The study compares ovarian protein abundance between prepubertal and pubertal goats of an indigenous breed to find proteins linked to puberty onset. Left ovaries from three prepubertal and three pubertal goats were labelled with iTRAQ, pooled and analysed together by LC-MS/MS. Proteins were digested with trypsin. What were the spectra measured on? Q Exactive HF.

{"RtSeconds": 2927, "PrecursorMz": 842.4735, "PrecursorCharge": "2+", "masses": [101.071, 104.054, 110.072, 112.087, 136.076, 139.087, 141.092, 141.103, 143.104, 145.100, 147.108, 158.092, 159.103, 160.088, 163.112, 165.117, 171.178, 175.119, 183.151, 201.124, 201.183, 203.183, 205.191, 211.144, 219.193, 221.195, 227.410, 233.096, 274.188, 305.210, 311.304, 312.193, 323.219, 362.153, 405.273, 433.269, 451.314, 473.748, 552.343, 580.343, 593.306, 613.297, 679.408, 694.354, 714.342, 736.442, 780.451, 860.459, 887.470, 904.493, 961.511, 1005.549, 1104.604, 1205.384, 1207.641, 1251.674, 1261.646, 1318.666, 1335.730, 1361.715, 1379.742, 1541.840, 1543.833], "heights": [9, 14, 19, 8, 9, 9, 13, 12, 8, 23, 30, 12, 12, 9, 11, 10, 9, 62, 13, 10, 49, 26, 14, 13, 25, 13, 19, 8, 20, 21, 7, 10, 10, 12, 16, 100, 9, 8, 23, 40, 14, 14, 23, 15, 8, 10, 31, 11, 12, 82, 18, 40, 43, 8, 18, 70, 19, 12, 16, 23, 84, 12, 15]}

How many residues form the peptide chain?
Number of residues: 12.

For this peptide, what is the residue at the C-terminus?
R, arginine.

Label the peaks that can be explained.
101.07 is imm Q, 104.05 is imm M, 112.09 is imm R-NH3, 158.09 is y1-NH3, 175.12 is y1, 183.15 is internal-PL-CO, 201.12 is internal-VT, 211.14 is internal-PL, 233.10 is internal-MT, 274.19 is y2, 305.21 is intact tag, 312.19 is internal-TPL, 405.27 is a1, 433.27 is b1, 552.34 is a2, 580.34 is b2, 593.31 is y5, 679.41 is b3, 694.35 is y6, 780.45 is b4, 887.47 is y8-NH3, 904.49 is y8, 1005.55 is y9, 1104.60 is y10, 1251.67 is y11

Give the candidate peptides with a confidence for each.
1. (+304.21)-QFVTPLTSMTVR (confidence 99%)

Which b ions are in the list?
b1, b2, b3 and b4.

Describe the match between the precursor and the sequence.
Calc. m/z 842.4739, error -0.5 ppm.

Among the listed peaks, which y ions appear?
y1, y2, y5, y6, y8, y9, y10 and y11.